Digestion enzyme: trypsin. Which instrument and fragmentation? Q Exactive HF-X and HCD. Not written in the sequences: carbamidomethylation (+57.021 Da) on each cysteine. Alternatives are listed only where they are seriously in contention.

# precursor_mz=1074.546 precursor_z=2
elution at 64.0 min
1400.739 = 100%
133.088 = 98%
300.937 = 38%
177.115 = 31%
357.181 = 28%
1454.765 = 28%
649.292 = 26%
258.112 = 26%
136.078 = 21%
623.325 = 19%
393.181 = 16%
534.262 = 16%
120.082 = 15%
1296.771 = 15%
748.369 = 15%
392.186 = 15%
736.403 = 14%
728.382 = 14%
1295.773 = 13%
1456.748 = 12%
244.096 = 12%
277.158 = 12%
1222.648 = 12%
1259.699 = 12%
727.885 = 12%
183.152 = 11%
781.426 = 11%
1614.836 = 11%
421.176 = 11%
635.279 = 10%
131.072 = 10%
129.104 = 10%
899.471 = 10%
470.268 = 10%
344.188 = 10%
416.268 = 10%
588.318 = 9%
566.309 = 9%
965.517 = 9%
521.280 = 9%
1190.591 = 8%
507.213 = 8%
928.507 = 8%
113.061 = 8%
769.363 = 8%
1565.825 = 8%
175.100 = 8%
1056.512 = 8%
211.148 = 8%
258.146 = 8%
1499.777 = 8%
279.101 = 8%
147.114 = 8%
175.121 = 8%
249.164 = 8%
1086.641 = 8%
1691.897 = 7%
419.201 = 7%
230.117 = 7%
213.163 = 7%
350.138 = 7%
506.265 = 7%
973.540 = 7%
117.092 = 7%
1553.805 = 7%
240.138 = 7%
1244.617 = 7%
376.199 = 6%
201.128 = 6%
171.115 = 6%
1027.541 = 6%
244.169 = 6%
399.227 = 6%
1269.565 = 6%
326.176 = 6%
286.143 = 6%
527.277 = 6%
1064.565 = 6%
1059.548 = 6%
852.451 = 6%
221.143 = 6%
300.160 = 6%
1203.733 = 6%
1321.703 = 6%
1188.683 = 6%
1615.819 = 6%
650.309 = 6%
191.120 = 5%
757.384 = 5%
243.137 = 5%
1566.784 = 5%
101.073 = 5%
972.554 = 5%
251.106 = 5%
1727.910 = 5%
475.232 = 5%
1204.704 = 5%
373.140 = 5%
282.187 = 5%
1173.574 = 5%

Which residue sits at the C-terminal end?
Lysine [K].

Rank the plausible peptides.
AADYLDVPLYQYLGGFNTK, 99%

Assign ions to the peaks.
147.11: y1
566.31: y5
623.33: y6
736.40: y7
899.47: y8
1027.54: y9
1190.59: y10
1400.74: y12
1614.84: y14
1727.91: y15
258.11: b3
421.18: b4
534.26: b5
649.29: b6
748.37: b7
129.10: y1-H2O
1173.57: y10-NH3
230.12: a3
393.18: a4
506.27: a5
350.14: internal ADY
392.19: internal DYL
507.21: internal DYLD
101.07: imm(Q)
120.08: imm(F)
136.08: imm(Y)

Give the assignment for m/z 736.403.
The signal at m/z 736.403 is annotated y7: the last 7 residues (LGGFNTK), charge 1+.

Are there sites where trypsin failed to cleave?
No missed cleavages.